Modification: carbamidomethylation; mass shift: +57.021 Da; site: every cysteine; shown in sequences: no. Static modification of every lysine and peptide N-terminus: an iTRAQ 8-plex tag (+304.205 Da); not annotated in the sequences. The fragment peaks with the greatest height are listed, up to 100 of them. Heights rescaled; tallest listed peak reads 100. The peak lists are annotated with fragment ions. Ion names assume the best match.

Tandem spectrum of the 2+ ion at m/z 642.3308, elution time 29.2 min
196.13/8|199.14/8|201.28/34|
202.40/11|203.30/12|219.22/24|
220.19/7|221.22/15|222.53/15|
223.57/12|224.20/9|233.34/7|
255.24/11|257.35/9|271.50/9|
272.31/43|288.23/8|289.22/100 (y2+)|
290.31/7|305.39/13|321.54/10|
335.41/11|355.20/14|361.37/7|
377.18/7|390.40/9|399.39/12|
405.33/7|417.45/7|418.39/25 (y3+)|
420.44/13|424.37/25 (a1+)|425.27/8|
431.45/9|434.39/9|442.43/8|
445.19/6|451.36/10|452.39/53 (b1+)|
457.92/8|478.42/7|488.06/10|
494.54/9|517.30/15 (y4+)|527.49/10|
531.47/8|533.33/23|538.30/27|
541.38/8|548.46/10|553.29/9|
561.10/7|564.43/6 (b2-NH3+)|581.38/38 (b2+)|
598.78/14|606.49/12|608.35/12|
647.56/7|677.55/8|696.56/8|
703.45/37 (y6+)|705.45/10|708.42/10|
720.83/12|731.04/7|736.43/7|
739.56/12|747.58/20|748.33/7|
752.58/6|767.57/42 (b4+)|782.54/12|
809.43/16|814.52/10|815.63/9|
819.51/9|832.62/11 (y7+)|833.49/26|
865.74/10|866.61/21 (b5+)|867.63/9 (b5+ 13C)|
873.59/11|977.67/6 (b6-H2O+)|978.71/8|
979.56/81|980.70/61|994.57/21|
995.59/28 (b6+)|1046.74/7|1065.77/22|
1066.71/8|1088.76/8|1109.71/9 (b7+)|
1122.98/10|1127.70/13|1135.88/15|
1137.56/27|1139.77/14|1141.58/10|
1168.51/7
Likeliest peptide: FEGEVENR (98%)
Mods: only the fixed ones
Theoretical neutral mass: 1282.6460 Da
Matched intensity: 28%
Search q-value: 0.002
Measured neutral mass: 1282.647 Da

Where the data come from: Taxon: Rattus rattus. Conditions of this sample: material: INS-1E insulinoma cells; strain: INS-1E. Proteins were digested with trypsin. Which instrument and fragmentation? LTQ Orbitrap Velos and CID. Fragments were measured at unit resolution, so match them within 0.5 m/z.